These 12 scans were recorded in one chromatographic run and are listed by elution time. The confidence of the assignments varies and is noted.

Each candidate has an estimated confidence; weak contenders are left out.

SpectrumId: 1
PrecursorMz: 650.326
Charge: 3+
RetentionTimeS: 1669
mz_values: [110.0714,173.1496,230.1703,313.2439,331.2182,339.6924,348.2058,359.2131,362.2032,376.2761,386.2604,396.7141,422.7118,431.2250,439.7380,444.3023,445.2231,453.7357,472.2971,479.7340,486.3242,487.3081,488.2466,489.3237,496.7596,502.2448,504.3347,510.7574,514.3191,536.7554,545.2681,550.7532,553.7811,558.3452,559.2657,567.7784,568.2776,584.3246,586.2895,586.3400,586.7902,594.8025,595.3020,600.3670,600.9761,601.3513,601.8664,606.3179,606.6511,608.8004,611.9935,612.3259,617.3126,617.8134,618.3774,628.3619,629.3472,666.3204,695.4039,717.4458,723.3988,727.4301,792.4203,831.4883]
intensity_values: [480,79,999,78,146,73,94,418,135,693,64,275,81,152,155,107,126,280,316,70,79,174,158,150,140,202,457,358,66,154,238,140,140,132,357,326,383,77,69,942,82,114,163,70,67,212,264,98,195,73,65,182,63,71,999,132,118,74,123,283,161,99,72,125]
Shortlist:
* [+229.1629]-EINHS[+79.9663]NNNVNQK[+229.1629], 99%
Theoretical neutral mass: 1947.9569 Da; Matched intensity: 66%; Bonds covered: 9 of 11; Protein match: Basal complex transmembrane protein 2 (PF3D7_0704100, C0H4K4); Organism: Plasmodium falciparum
Fragment annotation: 618.3774 y3, 230.1703 tag ion, 586.3400 b3, 376.2761 y1, 110.0714 immonium H, 504.3347 y2, 359.2131 b1, 568.2776 b8-H3PO4++ 13C, 510.7574 b7-H3PO4++, 567.7784 b8-H3PO4++, 472.2971 b2, 717.4458 y4, 453.7357 b6-H3PO4++, 396.7141 b5-H3PO4++, 601.3513 y3-NH3, 487.3081 y2-NH3, 723.3988 b4, 331.2182 a1, 362.2032 b4++, 558.3452 a3, 831.4883 y5, 695.4039 a4, 444.3023 a2, 486.3242 y2-H2O, 792.4203 b5-H3PO4, 617.8134 b9-H3PO4++ 13C, 600.3670 y3-H2O, 617.3126 b9-H3PO4++

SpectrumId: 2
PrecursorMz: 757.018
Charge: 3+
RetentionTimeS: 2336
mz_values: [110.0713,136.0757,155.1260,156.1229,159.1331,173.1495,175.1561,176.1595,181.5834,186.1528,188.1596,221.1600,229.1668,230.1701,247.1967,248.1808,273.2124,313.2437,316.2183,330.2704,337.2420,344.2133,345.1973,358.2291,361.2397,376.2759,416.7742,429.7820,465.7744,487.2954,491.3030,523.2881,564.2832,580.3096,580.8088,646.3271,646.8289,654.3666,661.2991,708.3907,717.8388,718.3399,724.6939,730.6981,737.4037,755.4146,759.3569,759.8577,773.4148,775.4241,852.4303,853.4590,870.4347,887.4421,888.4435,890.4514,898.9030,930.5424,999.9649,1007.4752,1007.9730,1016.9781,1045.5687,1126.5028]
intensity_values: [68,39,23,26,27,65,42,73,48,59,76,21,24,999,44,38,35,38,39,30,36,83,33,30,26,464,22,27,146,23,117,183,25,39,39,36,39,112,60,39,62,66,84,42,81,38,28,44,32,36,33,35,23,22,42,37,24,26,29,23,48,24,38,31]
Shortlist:
* [+229.1629]-NK[+229.1629]NDDNC[+57.0215]DT[+79.9663]YDK[+229.1629], 99%
Theoretical neutral mass: 2268.0338 Da; Matched intensity: 61%; Bonds covered: 8 of 11; Protein match: Condensin complex subunit 2 (PF3D7_1304000, C0H598); Organism: Plasmodium falciparum
Fragment annotation: 230.1701 tag ion, 376.2759 y1, 523.2881 b5++, 465.7744 b4++, 491.3030 y2, 654.3666 y3, 344.2133 b1, 737.4037 y4-H3PO4, 718.3399 b8++ 13C, 717.8388 b8++, 759.8577 b9-H3PO4++ 13C, 580.3096 b6++, 580.8088 b6++ 13C, 316.2183 a1, 136.0757 immonium Y, 1045.5687 b5, 852.4303 y5-H3PO4, 1126.5028 y7-H3PO4, 759.3569 b9-H3PO4++, 930.5424 b4

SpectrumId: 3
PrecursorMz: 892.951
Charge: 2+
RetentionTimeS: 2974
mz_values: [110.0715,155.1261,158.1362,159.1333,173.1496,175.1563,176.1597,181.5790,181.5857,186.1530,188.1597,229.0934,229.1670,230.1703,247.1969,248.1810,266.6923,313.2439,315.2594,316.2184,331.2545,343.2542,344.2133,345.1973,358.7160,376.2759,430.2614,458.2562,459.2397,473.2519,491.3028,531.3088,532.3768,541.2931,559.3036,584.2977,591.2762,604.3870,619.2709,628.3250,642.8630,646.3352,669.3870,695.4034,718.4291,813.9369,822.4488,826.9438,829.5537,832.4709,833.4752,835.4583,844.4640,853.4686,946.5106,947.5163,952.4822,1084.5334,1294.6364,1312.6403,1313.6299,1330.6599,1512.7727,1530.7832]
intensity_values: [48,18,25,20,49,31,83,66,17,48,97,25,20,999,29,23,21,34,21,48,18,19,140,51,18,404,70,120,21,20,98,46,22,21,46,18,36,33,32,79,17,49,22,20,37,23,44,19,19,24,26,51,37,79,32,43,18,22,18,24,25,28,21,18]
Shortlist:
* [+229.1629]-NNTS[+79.9663]INNNIDK[+229.1629], 98%
Theoretical neutral mass: 1783.8871 Da; Matched intensity: 59%; Bonds covered: 9 of 10
Fragment annotation: 230.1703 tag ion, 376.2759 y1, 344.2133 b1, 458.2562 b2, 491.3028 y2, 628.3250 b4-H3PO4, 430.2614 a2, 316.2184 a1, 531.3088 a3, 559.3036 b3, 718.4291 y4, 604.3870 y3, 946.5106 y6, 832.4709 y5, 541.2931 b3-H2O

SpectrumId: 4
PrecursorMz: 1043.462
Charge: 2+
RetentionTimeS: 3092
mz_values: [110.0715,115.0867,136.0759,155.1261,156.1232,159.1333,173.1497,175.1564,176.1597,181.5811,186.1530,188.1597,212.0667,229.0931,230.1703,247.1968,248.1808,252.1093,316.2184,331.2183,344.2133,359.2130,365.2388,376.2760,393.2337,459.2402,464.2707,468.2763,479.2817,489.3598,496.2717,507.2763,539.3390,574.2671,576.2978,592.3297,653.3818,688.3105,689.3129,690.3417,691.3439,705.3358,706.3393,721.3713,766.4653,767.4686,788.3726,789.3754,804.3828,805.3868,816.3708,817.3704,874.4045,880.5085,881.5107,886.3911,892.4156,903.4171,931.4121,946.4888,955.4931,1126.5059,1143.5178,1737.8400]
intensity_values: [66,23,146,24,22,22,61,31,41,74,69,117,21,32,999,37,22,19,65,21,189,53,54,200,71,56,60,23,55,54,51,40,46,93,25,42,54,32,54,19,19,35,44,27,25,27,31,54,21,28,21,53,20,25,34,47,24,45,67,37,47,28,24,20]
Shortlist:
* [+229.1629]-NYS[+79.9663]NNS[+79.9663]HNINYK[+229.1629], 99%
Theoretical neutral mass: 2084.9124 Da; Matched intensity: 50%; Bonds covered: 7 of 11; Protein match: CCAAT-box DNA binding protein subunit B (PF3D7_0829000, Q8IBC1); Organism: Plasmodium falciparum
Fragment annotation: 230.1703 tag ion, 376.2760 y1, 344.2133 b1, 136.0759 immonium Y, 110.0715 immonium H, 316.2184 a1, 479.2817 a2, 653.3818 y3, 539.3390 y2, 507.2763 b2, 880.5085 y5, 766.4653 y4, 576.2978 b3-H3PO4, 804.3828 b5-H3PO4, 690.3417 b4-H3PO4

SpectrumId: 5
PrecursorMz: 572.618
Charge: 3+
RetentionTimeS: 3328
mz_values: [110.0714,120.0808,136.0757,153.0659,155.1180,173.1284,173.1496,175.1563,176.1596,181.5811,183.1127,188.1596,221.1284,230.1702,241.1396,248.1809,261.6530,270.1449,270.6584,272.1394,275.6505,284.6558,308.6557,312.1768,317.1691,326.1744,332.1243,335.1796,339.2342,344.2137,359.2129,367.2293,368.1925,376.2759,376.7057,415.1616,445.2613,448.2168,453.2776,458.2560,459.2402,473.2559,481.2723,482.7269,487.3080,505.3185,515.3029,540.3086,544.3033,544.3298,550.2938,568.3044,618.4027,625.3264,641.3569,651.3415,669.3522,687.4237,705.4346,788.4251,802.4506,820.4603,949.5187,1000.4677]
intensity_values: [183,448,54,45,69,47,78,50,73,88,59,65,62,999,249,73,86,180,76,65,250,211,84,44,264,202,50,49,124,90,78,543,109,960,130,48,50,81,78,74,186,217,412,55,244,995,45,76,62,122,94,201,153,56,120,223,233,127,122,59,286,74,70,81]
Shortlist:
* [+229.1629]-HNSTFDS[+79.9663]LEK[+229.1629], 90%
* [+229.1629]-HNST[+79.9663]FDSLEK[+229.1629], 5%
Theoretical neutral mass: 1714.8333 Da; Matched intensity: 71%; Bonds covered: 7 of 9; Protein match: Uncharacterized protein (PF3D7_0606000, C6KSQ8); Organism: Plasmodium falciparum
Fragment annotation (top candidate): 230.1702 tag ion, 505.3185 y2, 376.2759 y1, 367.2293 b1, 120.0808 immonium F, 481.2723 b2, 802.4506 y5-H3PO4, 275.6505 b3-H2O++, 241.1396 b2++, 487.3080 y2-H2O, 669.3522 b4, 651.3415 b4-H2O, 284.6558 b3++, 326.1744 b4-H2O++, 568.3044 b3, 110.0714 immonium H, 618.4027 y3, 687.4237 y4-H3PO4, 339.2342 a1, 641.3569 a4, 550.2938 b3-H2O, 344.2137 y4-H3PO4++, 1000.4677 b7-H3PO4, 453.2776 a2, 540.3086 a3, 949.5187 y6-H3PO4, 335.1796 b4++

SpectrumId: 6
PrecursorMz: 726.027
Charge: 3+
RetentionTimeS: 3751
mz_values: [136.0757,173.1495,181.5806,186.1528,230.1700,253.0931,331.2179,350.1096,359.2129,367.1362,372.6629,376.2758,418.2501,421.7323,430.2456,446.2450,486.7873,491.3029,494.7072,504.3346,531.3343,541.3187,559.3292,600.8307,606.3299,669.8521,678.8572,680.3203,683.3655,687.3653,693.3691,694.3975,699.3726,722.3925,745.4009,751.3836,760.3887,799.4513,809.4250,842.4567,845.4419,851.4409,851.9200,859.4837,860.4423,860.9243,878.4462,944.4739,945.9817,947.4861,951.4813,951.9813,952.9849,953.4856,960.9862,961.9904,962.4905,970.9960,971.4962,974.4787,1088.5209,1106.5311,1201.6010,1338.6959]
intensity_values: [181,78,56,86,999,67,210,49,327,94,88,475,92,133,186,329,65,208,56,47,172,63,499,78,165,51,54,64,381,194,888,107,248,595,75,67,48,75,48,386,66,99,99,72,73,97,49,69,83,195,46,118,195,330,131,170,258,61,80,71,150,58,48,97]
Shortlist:
* [+229.1629]-ESLYSS[+79.9663]NNLPRDDK[+229.1629], 95%
Theoretical neutral mass: 2175.0615 Da; Matched intensity: 62%; Bonds covered: 11 of 13; Protein match: RAVE complex protein Rav1 C-terminal domain-containing protein (PF3D7_0804500, A0A143ZZV5); Organism: Plasmodium falciparum
Fragment annotation: 230.1700 tag ion, 693.3691 prec-H3PO4+++, 722.3925 b4, 559.3292 b3, 376.2758 y1, 842.4567 y5-NH3, 446.2450 b2, 359.2129 b1, 331.2179 a1, 491.3029 y2, 430.2456 y5++, 136.0757 immonium Y, 531.3343 a3, 606.3299 y3, 421.7323 y5-NH3++, 694.3975 a4, 851.9200 b13-H3PO4++, 418.2501 a2, 600.8307 y8++, 745.4009 y4-NH3, 860.4423 y13-H3PO4++, 859.4837 y5, 486.7873 y6++, 541.3187 b3-H2O, 1106.5311 b8-H3PO4, 678.8572 y10-H3PO4++, 878.4462 b6-H3PO4, 809.4250 b5, 760.3887 y11-H3PO4++

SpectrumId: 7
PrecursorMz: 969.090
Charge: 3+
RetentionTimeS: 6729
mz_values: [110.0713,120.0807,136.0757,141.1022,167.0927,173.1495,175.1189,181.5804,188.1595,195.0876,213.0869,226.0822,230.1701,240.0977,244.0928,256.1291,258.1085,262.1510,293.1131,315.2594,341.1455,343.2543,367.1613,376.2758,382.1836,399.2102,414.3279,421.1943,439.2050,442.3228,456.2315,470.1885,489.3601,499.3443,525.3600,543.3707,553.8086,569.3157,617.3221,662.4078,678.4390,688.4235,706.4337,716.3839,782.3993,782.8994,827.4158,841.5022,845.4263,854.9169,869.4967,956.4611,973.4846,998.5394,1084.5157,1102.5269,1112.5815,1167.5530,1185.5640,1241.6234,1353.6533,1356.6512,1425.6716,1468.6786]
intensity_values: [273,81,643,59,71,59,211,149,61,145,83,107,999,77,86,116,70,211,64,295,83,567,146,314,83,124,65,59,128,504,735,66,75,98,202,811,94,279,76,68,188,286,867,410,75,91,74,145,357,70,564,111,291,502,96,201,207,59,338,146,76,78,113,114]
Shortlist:
* [+229.1629]-IVTYYENEDS[+79.9663]VT[+79.9663]EQEFIGHSR, 99%
Theoretical neutral mass: 2904.2459 Da; Matched intensity: 85%; Bonds covered: 18 of 20; Protein match: Phosphatidylinositol 4-kinase, putative (PF3D7_0419900, B9ZSJ6); Organism: Plasmodium falciparum
Fragment annotation: 230.1701 tag ion, 706.4337 b4, 543.3707 b3, 456.2315 y4, 136.0757 immonium Y, 343.2543 b1, 869.4967 b5, 442.3228 b2, 998.5394 b6, 716.3839 y6, 845.4263 y7, 1185.5640 y10-H3PO4, 315.2594 a1, 973.4846 y8, 688.4235 b4-H2O, 569.3157 y5, 110.0713 immonium H, 262.1510 y2, 175.1189 y1, 1112.5815 b7, 525.3600 b3-H2O, 1102.5269 y9, 678.4390 a4, 1241.6234 b8, 195.0876 GH internal, 841.5022 a5, 439.2050 y4-NH3, 399.2102 y3, 1425.6716 b10-H3PO4, 956.4611 y8-NH3, 226.0822 EN-H2O internal, 1084.5157 y9-H2O, 244.0928 EN internal, 382.1836 y3-NH3, 120.0807 immonium F, 1356.6512 b9, 240.0977 EQ-H2O internal, 827.4158 y7-H2O, 167.0927 GH-CO internal, 258.1085 EQ internal, 414.3279 a2, 293.1131 YE internal

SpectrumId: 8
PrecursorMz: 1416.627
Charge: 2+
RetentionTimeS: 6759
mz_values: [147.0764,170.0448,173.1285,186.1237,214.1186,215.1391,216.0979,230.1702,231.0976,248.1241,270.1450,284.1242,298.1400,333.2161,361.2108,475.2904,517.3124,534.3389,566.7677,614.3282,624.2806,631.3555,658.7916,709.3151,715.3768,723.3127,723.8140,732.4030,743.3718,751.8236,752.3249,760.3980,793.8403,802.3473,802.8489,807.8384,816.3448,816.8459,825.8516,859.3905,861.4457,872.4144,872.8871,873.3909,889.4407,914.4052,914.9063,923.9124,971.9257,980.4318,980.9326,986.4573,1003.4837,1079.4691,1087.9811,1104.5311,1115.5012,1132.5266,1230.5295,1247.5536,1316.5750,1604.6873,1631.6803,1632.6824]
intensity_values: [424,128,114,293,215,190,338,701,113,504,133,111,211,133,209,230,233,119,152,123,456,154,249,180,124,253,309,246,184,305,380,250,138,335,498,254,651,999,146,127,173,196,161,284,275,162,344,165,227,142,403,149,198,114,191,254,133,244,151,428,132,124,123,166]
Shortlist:
* [+229.1629]-MRNEENEDS[+79.9663]EGELTNVDSIITQ, 99%
Theoretical neutral mass: 2831.2371 Da; Matched intensity: 56%; Bonds covered: 10 of 21; Protein match: Chloroquine resistance transporter (CRT, Q8IBZ9); Organism: Plasmodium falciparum
Fragment annotation: 816.8459 b12-H3PO4++ 13C, 230.1702 tag ion, 816.3448 b12-H3PO4++, 248.1241 y2, 1247.5536 b8, 147.0764 y1, 752.3249 b11-H3PO4++ 13C, 751.8236 b11-H3PO4++, 873.3909 b13-H3PO4++ 13C, 889.4407 b5, 1104.5311 a7, 760.3980 b4, 732.4030 a4, 1132.5266 b7, 517.3124 b2, 361.2108 b1, 1003.4837 b6, 872.4144 b5-NH3, 743.3718 b4-NH3, 861.4457 a5, 1632.6824 b12-H3PO4 13C, 872.8871 b13-H3PO4++, 631.3555 b3, 1230.5295 b8-NH3, 986.4573 b6-NH3, 980.4318 b15-H3PO4++, 1115.5012 b7-NH3, 333.2161 a1, 1316.5750 b9-H3PO4, 1631.6803 b12-H3PO4, 614.3282 b3-NH3, 231.0976 y2-NH3

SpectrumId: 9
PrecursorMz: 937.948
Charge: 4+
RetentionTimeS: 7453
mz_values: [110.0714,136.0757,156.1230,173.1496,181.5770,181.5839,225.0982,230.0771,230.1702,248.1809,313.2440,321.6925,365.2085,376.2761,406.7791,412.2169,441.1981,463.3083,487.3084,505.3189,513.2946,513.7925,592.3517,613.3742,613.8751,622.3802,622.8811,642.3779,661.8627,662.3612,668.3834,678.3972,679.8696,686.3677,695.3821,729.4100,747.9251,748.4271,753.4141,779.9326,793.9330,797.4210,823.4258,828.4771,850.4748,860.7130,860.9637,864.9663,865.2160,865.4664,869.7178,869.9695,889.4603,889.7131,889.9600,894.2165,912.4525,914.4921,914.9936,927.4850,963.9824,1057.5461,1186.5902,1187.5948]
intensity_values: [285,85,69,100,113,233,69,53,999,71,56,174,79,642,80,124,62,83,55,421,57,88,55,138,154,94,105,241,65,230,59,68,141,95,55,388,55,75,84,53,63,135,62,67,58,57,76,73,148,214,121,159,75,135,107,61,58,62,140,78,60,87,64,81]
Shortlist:
* [+229.1629]-RK[+229.1629]S[+79.9663]NALDEAC[+57.0215]LELS[+79.9663]EEVENDVSHEK[+229.1629], 90%
Theoretical neutral mass: 3747.7673 Da; Matched intensity: 52%; Bonds covered: 8 of 24; Protein match: Chromatin assembly factor 1 protein WD40 domain, putative (PF3D7_0110700, Q8I238); Organism: Plasmodium falciparum
Fragment annotation: 230.1702 tag ion, 376.2761 y1, 505.3189 y2, 729.4100 y4, 110.0714 immonium H, 642.3779 y3, 662.3612 b7++, 321.6925 y3++, 613.8751 b7-H3PO4++ 13C, 613.3742 b7-H3PO4++, 889.9600 b11-H2O++, 1057.5461 y7, 1187.5948 y8 13C, 406.7791 b3-H3PO4++, 365.2085 y4++, 828.4771 y5, 1186.5902 y8, 914.4921 b12-H3PO4++, 487.3084 y2-H2O

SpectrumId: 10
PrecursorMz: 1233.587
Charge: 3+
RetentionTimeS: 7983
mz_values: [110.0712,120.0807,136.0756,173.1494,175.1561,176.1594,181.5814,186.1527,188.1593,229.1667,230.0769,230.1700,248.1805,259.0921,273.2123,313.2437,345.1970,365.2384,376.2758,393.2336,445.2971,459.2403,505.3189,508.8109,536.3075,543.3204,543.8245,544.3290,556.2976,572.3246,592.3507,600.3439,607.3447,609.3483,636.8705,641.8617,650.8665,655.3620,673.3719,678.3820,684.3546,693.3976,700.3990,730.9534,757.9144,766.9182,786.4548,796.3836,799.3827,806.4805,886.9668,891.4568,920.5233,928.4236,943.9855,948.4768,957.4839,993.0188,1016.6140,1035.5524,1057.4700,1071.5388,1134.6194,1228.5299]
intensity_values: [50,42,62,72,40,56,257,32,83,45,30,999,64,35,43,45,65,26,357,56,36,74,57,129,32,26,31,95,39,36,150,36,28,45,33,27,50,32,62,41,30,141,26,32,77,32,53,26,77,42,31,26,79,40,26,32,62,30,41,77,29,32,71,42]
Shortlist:
* [+42.0106]-GSK[+229.1629]K[+229.1629]NS[+79.9663]NTVDS[+79.9663]SENVEEVVDNLTSEK[+229.1629], 15%
* [+42.0106]-GSK[+229.1629]K[+229.1629]NS[+79.9663]NTVDSS[+79.9663]ENVEEVVDNLTSEK[+229.1629], 15%
* [+42.0106]-GSK[+229.1629]K[+229.1629]NS[+79.9663]NT[+79.9663]VDSSENVEEVVDNLTSEK[+229.1629], 15%
* [+42.0106]-GSK[+229.1629]K[+229.1629]NSNT[+79.9663]VDS[+79.9663]SENVEEVVDNLTSEK[+229.1629], 15%
Fragment annotation (top candidate): 230.1700 tag ion, 376.2758 y1, 592.3507 y3, 693.3976 y4, 544.3290 b3, 920.5233 y6, 1035.5524 y7, 1134.6194 y8, 505.3189 y2, 806.4805 y5

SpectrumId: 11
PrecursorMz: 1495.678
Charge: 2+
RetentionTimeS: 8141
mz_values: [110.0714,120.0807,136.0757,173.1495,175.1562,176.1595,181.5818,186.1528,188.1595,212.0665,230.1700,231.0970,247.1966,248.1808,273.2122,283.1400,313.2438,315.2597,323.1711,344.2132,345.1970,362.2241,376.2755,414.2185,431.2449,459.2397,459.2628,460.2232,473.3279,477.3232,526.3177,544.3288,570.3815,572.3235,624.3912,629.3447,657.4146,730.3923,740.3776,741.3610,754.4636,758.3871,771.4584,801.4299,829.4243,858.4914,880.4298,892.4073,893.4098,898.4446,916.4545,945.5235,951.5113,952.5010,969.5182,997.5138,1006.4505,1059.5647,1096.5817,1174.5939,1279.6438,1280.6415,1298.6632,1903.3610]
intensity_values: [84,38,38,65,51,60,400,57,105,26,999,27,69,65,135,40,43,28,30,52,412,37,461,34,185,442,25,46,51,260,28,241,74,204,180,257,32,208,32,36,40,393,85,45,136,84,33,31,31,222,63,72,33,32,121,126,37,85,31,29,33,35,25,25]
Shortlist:
* [+229.1629]-DNLGEAS[+79.9663]VVS[+79.9663]NVNENNSSFFTK[+229.1629], 98%
Theoretical neutral mass: 2989.3513 Da; Matched intensity: 70%; Bonds covered: 13 of 21; Protein match: Uncharacterized protein (PF3D7_1124300, Q8IIC0); Organism: Plasmodium falciparum
Fragment annotation: 230.1700 tag ion, 376.2755 y1, 459.2397 b2, 345.1970 b1, 758.3871 b5, 477.3232 y2, 629.3447 b4, 544.3288 a3, 898.4446 b7-H3PO4, 730.3923 a5, 572.3235 b3, 431.2449 a2, 624.3912 y3, 829.4243 b6, 997.5138 b8-H3PO4, 771.4584 y4, 1059.5647 y7, 858.4914 y5, 945.5235 y6, 801.4299 a6, 120.0807 immonium F, 741.3610 b5-NH3, 740.3776 b5-H2O, 1096.5817 b9-H3PO4

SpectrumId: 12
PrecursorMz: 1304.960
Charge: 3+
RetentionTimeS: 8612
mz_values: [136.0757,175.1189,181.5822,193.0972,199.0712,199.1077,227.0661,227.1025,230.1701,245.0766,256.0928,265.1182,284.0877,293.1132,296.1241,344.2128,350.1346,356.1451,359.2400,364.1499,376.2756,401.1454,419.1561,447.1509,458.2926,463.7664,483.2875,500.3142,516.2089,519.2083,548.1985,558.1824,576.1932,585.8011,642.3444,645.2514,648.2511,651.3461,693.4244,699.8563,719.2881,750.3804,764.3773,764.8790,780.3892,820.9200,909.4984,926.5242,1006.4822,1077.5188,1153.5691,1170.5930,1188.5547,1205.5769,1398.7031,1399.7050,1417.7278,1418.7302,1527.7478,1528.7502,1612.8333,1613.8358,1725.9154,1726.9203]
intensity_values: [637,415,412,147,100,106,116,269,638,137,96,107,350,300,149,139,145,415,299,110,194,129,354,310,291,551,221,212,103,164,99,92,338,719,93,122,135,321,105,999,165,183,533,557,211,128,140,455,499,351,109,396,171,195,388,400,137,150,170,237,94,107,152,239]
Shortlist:
* [+229.1629]-NRPLTDEDLDELLPS[+79.9663]EGYEIVQAPEEYEAIR, 90%
* [+229.1629]-NRPLTDEDLDELLPSEGY[+79.9663]EIVQAPEEYEAIR, 5%
Theoretical neutral mass: 3911.8557 Da; Matched intensity: 76%; Bonds covered: 16 of 30; Protein match: Splicing factor 3B subunit 1, putative (PF3D7_0308900, O77327); Organism: Plasmodium falciparum
Fragment annotation (top candidate): 699.8563 b10++, 585.8011 b8++, 230.1701 tag ion, 136.0757 immonium Y, 764.8790 y13-H2O++, 463.7664 b6++, 764.3773 b11++, 1006.4822 y8, 926.5242 b6, 175.1189 y1, 356.1451 PEE internal, 1399.7050 b10 13C, 1170.5930 b8, 1398.7031 b10, 1077.5188 y9, 651.3461 y5, 293.1132 YE internal, 359.2400 y3, 227.1025 PE internal, 1528.7502 y13-H2O, 483.2875 b2-NH3, 500.3142 b2, 780.3892 y6, 1205.5769 y10, 1188.5547 y10-NH3, 1527.7478 b11, 719.2881 PEEYEA internal, 519.2083 PEEY internal, 1418.7302 y12 13C, 350.1346 EGY internal, 909.4984 b6-NH3, 344.2128 b1, 1417.7278 y12, 245.0766 DE internal, 648.2511 PEEYE internal, 820.9200 b12++, 227.0661 DE-H2O internal, 364.1499 YEA internal, 1153.5691 b8-NH3, 265.1182 YE-CO internal, 199.1077 PE-CO internal, 693.4244 b4-NH3, 642.3444 b9++

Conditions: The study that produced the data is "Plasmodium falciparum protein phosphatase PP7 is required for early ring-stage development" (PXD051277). The sample under study is from Plasmodium falciparum 3D7. Sample conditions: strain: 3D7 DiCre PP7-HA:loxP; material: schizonts (saponin-lysed parasite pellet); medium: RPMI 1640 with Albumax II in human erythrocytes; extract: SMOAC phosphopeptide enrichment, basic reversed-phase fractionation; tmt channels: vehicle (DMSO) vs rapamycin-induced PP7 disruption, 5 each; fraction: fraction 4. enzyme=trypsin. Fragmentation by HCD; spectra measured on Orbitrap Eclipse.